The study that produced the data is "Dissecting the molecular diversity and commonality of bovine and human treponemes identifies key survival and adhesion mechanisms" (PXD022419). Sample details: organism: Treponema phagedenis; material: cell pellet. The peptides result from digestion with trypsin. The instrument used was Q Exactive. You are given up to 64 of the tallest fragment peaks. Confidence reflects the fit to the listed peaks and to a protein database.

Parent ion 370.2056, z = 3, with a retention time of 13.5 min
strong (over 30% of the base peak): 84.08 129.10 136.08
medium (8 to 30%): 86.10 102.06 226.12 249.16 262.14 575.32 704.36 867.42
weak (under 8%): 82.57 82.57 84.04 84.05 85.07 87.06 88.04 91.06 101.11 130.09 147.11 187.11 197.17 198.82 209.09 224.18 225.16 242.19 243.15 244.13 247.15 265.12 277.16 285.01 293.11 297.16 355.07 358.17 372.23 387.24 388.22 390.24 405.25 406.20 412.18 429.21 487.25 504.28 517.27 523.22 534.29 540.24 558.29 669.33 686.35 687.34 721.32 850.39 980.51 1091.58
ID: KLYEANKDK
Conf.: secure, 99%
Modifications: none
Elemental formula: C49H81N13O16
Monoisotopic mass: 1107.5924 Da
Precursor error: +2.3 ppm
Intensity explained: 85%
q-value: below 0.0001
Peak identities: 84.05 [immonium E-H2O] | 84.08 [immonium K-NH3] | 86.10 [immonium L/I] | 87.06 [immonium N] | 88.04 [immonium D] | 101.11 [a1] | 102.06 [immonium E] | 129.10 [y1-H2O] | 130.09 [y1-NH3] | 136.08 [immonium Y] | 147.11 [y1] | 187.11 [y3-NH3²⁺] | 224.18 [b2-H2O] | 225.16 [b2-NH3] | 242.19 [b2] | 243.15 [int NK] | 244.13 [y2-H2O] | 249.16 [int LY-CO] | 262.14 [y2] | 265.12 [int YE-CO] | 277.16 [int LY] | 293.11 [int YE] | 358.17 [int NKD] | 372.23 [y3-H2O] | 387.24 [b3-H2O] | 388.22 [b3-NH3] | 390.24 [y3] | 405.25 [b3] | 406.20 [int LYE] | 429.21 [int ANKD] | 487.25 [y4-NH3] | 504.28 [y4] | 517.27 [b4-NH3] | 534.29 [b4] | 558.29 [y5-NH3] | 575.32 [y5] | 686.35 [y6-H2O] | 704.36 [y6] | 850.39 [y7-NH3] | 867.42 [y7] | 980.51 [y8]